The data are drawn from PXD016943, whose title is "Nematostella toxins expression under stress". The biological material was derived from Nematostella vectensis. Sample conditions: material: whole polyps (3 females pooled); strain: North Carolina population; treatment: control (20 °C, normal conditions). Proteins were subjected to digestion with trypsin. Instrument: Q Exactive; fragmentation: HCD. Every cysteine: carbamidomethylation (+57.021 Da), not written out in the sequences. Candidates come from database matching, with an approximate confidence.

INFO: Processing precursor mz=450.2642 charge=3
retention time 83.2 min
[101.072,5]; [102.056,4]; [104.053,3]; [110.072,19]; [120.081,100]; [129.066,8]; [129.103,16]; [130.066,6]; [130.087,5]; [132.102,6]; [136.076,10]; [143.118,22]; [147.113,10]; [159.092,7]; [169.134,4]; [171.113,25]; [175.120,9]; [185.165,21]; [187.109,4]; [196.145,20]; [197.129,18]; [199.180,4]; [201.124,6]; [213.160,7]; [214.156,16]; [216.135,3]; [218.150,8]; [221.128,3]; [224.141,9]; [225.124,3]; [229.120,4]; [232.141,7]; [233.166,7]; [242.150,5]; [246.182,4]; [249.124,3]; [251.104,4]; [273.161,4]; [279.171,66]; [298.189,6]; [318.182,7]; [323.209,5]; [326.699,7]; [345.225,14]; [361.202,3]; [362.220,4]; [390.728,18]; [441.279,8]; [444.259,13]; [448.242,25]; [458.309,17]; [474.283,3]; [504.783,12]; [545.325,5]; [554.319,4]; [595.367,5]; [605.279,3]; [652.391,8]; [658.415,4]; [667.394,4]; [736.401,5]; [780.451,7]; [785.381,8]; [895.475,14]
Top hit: QIVIDGAGHLLGR
Chance of being right: 99%
PTMs: none
Bond coverage: 11 of 12
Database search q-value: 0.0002
Source protein: Large ribosomal subunit protein uL13 (NEMVEDRAFT_v1g188032, A7SBZ8)
Ion assignments: {"a1": 101.072, "immonium H": 110.072, "y1": 175.120, "a2": 214.156, "b2-H2O": 224.141, "b2-NH3": 225.124, "y2": 232.141, "b2": 242.150, "y5++": 298.189, "y6-NH3++": 318.182, "b3-H2O": 323.209, "y6++": 326.699, "y3": 345.225, "y7++": 362.220, "y8++": 390.728, "y4-NH3": 441.279, "prec-H2O+++": 444.259, "y9++": 448.242, "y4": 458.309, "y10++": 504.783, "y11++": 554.319, "y5": 595.367, "y6": 652.391, "b8-H2O": 736.401, "y8": 780.451, "y9": 895.475}